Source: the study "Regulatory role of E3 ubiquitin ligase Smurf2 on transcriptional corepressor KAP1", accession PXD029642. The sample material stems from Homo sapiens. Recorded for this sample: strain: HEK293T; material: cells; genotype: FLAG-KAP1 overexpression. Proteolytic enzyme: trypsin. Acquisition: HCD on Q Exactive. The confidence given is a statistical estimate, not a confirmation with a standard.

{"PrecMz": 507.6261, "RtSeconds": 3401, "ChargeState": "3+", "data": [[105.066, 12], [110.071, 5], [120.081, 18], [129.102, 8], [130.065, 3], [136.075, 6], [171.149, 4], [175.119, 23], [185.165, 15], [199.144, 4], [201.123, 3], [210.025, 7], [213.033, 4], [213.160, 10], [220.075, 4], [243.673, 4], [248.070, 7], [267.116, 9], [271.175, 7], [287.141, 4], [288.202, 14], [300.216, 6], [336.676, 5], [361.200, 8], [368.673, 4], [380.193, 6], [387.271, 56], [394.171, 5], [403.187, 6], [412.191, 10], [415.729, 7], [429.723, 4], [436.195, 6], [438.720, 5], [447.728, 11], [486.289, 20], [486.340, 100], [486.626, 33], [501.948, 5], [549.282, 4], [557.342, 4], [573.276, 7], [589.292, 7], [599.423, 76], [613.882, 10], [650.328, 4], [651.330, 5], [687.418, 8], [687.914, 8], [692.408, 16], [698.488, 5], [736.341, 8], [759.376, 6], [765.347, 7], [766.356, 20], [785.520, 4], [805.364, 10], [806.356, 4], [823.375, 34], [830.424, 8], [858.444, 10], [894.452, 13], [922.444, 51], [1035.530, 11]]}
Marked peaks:
- y1, 175.119
- y2, 288.202
- y3, 387.271
- y4, 486.340
- y4^2+, 243.673
- y5, 599.423
- y5^2+, 300.216
- y6, 698.488
- y7, 785.520
- y10^2+, 557.342
- y11^2+, 613.882
- y12^2+, 687.418
- b6, 736.341
- b6^2+, 368.673
- b7, 823.375
- b7^2+, 412.191
- b8, 922.444
- b9, 1035.530
- y2-17, 271.175
- b7-64, 759.376
- b7-18, 805.364
- b7-17, 806.356
- b7-18^2+, 403.187
- b8-64, 858.444
- a2, 267.116
- a8, 894.452
- p-64^3+, 486.289
- p-17^3+, 501.948
- internal-VV-28, 171.149
- internal-VI-28, 185.165
- internal-VV, 199.144
- internal-VI, 213.160
- imm. F, 120.081
- p-64^3+ isotope, 486.626
- y12^2+ isotope, 687.914
Top candidate: M[+15.9949]FLRGDSVIVVLR
Probability: 99%
Next best: -
Calculated monoisotopic mass: 1519.8545 Da
Precursor mass error: +1.3 ppm
Share of listed intensity explained: 75%
Bonds covered: 10 of 12
Protein: Small nuclear ribonucleoprotein Sm D2 (SNRPD2, P62316)
Residues: 99-111
Measured neutral mass: 1519.856 Da